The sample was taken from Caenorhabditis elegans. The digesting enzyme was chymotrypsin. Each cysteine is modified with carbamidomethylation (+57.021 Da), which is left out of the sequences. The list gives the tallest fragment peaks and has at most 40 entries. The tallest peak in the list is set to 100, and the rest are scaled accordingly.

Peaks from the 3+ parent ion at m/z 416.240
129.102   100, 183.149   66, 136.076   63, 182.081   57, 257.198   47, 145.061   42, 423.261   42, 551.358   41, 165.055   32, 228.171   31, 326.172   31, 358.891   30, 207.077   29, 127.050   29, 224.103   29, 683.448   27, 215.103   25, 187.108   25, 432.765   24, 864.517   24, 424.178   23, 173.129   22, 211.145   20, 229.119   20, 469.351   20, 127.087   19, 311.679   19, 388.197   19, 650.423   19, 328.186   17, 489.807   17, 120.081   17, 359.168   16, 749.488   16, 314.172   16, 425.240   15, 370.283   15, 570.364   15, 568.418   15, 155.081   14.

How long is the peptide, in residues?
11 residues.

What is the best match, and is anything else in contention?
1. DGPLDVVKKLY (99%)

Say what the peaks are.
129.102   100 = none, 183.149   66 = none, 136.076   63 = imm. Y, 182.081   57 = y1, 257.198   47 = none, 145.061   42 = a2, 423.261   42 = y3, 551.358   41 = y4, 165.055   32 = none, 228.171   31 = none, 326.172   31 = int. PLD, 358.891   30 = y9+++, 207.077   29 = none, 127.050   29 = none, 224.103   29 = none, 683.448   27 = none, 215.103   25 = none, 187.108   25 = none, 432.765   24 = y7++, 864.517   24 = y7, 424.178   23 = none, 173.129   22 = none, 211.145   20 = none, 229.119   20 = none, 469.351   20 = int. VKKL, 127.087   19 = none, 311.679   19 = none, 388.197   19 = none, 650.423   19 = y5, 328.186   17 = int. LDV, 489.807   17 = none, 120.081   17 = none, 359.168   16 = none, 749.488   16 = y6, 314.172   16 = int. DVV, 425.240   15 = int. PLDV, 370.283   15 = int. KKL, 570.364   15 = none, 568.418   15 = none, 155.081   14 = none.